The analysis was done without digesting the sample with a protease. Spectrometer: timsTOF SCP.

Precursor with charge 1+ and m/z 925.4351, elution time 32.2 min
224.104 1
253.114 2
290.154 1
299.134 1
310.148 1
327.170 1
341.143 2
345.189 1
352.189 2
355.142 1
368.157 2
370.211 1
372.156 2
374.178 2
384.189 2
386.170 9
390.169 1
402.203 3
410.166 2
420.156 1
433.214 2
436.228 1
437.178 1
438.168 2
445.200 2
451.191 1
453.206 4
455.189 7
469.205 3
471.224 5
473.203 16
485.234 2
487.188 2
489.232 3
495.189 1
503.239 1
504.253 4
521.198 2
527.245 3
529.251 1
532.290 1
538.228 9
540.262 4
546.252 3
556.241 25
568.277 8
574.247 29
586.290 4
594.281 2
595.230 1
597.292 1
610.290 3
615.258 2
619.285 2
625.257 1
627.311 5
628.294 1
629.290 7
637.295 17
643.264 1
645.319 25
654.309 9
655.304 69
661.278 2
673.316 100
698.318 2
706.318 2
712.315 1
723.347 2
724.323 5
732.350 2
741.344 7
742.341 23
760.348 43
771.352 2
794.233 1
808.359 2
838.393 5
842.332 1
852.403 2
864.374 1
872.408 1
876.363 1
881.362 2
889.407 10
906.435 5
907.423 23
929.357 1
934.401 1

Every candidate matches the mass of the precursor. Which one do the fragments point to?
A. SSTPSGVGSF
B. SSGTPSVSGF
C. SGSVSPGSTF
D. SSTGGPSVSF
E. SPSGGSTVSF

Option E, SPSGGSTVSF. The counts of b and y ions that match are 5 for A, 3 for B, 2 for C, 7 for D and 12 for E.

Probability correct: 99%
Ion assignments: 673.32 b8, 655.30 b8-H2O, 760.35 b9, 574.25 b7, 645.32 a8, 556.24 b7-H2O, 742.34 b9-H2O, 907.42 parent-H2O, 473.20 b6, 654.31 y7, 386.17 b5, 741.34 y8, 455.19 b6-H2O, 838.39 y9, 540.26 y5, 546.25 a7, 368.16 b5-H2O, 732.35 a9, 253.11 y2, 723.35 y8-H2O, 352.19 y3, 445.20 a6, 299.13 int(PSGG), 597.29 y6